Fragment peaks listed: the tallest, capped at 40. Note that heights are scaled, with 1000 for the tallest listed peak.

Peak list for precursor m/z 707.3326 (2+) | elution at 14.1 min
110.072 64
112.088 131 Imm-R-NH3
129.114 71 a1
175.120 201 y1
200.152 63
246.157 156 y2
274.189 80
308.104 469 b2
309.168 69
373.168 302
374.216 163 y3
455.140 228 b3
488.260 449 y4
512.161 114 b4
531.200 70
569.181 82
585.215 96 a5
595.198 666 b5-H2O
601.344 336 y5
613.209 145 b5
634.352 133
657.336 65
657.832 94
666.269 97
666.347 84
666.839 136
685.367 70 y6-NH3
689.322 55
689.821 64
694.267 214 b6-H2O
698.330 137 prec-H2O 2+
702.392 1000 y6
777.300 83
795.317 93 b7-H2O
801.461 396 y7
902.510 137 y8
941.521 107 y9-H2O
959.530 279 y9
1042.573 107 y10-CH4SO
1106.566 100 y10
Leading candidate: RC(triox)M(ox)GTVTLNQAR
Chance of being right: 85%
Lower-ranked matches: another sequence or form (15%)
Elemental formula: C53H96N20O21S2
Theoretical neutral mass: 1412.6500 Da
Precursor mass error: +0.4 ppm
Explained intensity: 79%
Bonds covered: 10 of 11
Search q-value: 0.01
Protein's organism: Homo sapiens
Neutral mass: 1412.651 Da
Residues the ladder does not order: R1-C2

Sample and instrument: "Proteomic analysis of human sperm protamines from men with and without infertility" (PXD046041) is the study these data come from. The material is from Homo sapiens. Experimental condition: material: sperm; extract: acid-extracted protamines, gel bands of protamine 1 and 2. The protein sample was treated with trypsin for digestion. Run on Orbitrap Fusion Lumos.